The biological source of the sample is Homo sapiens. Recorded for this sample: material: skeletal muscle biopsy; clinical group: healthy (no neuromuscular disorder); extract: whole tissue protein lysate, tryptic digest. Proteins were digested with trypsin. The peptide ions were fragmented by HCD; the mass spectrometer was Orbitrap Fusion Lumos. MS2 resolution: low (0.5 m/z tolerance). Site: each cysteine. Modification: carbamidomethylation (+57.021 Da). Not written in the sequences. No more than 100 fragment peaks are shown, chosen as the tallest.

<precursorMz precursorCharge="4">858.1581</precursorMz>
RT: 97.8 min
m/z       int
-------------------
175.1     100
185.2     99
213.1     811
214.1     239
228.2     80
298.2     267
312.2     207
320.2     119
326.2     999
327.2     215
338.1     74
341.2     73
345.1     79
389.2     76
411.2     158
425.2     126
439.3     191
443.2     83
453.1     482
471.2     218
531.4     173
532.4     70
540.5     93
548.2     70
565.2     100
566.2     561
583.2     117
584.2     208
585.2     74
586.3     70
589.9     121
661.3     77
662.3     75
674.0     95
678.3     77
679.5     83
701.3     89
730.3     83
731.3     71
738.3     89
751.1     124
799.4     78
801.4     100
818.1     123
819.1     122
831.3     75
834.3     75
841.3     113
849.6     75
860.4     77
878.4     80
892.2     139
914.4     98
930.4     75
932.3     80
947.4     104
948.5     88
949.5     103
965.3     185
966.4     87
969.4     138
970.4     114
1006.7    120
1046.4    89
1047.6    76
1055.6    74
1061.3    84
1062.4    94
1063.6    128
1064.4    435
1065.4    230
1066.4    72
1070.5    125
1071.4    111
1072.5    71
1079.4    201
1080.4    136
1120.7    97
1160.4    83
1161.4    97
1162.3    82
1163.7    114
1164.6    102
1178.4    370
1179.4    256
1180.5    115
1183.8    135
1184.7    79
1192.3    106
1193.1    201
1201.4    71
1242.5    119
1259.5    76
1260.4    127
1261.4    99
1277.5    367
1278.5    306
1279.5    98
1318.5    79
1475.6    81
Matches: no peptide assigned